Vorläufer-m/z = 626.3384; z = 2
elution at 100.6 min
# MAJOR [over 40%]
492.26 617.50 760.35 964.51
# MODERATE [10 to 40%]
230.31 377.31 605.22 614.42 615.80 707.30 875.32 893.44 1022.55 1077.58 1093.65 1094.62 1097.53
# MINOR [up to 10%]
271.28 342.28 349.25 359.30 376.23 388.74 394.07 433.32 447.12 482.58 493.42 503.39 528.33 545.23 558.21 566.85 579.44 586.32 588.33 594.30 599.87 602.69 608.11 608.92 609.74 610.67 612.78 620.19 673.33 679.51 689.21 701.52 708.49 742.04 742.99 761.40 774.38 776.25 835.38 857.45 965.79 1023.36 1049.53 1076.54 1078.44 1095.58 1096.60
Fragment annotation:
  359.30 y3
  545.23 y4
  673.33 y5
  760.35 y6
  875.32 y7
  377.31 b1
  492.26 b2
  579.44 b3
  707.30 b4
  893.44 b5
  964.51 b6
  1077.58 b7
  342.28 y3-NH3
  528.33 y4-NH3
  857.45 y7-H2O
  349.25 a1
  617.50 precursor-H2O 2+
  493.42 b2 iso1
  708.49 b4 iso1
  761.40 y6 iso1
  1078.44 b7 iso1
Candidates: {"[TMT6plex]-FDSQWALR": "confident, 99%"}
Formula: C55[13C]4H87N14[15N]O15; Monoisotopic mass: 1250.6611 Da; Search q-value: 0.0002; Residues whose order the peaks leave open: none

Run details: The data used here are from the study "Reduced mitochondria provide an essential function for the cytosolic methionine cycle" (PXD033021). Origin (species): Paratrimastix pyriformis. The sample: material: cells; tmt channels: differential centrifugation subcellular fractions (LOPIT). The protease here was trypsin. Acquisition: CID on Orbitrap Fusion. Low-resolution MS/MS; allow 0.5 m/z on fragment masses.